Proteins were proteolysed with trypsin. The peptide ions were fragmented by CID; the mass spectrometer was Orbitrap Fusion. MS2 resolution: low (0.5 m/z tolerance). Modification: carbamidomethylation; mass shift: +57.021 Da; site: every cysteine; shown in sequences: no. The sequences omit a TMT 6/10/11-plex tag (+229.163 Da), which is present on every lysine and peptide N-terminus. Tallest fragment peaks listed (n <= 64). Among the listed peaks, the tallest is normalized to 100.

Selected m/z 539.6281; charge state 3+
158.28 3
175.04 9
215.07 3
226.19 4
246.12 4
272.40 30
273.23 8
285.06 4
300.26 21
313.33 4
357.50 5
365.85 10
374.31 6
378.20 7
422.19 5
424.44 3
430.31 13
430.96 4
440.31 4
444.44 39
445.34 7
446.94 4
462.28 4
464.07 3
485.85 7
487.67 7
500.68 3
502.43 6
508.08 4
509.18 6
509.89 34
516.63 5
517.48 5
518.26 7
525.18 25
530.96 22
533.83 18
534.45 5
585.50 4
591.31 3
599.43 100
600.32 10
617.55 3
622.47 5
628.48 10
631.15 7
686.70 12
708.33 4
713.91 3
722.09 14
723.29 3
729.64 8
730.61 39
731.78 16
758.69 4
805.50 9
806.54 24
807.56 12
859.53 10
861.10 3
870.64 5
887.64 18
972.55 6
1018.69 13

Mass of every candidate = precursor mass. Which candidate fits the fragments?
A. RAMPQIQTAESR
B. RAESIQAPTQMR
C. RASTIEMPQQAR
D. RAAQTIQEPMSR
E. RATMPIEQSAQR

The answer is C. Ion matches (b and y): 4 for A, 3 for B, 20 for C, 6 for D and 4 for E.

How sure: 0.99
Peak identities: y(5) 599.43 | y(6) or a(5) 730.61 | b(6)++ 444.44 | b(7)++ 509.89 | y(5)++ 300.26 | p-H2O+++ 533.83 | b(6) 887.64 | b(11)++ 722.09 | b(7) 1018.69 | y(7)++ 430.31 | b(10)++ 686.70 | b(4)-NH3 628.48 | y(5) isotope 600.32 | y(7) 859.53 | y(6)++ 365.85 | y(4) 502.43 | y(3) 374.31 | y(8) 972.55 | b(6)-NH3 870.64 | b(9)++ 622.47 | b(5) 758.69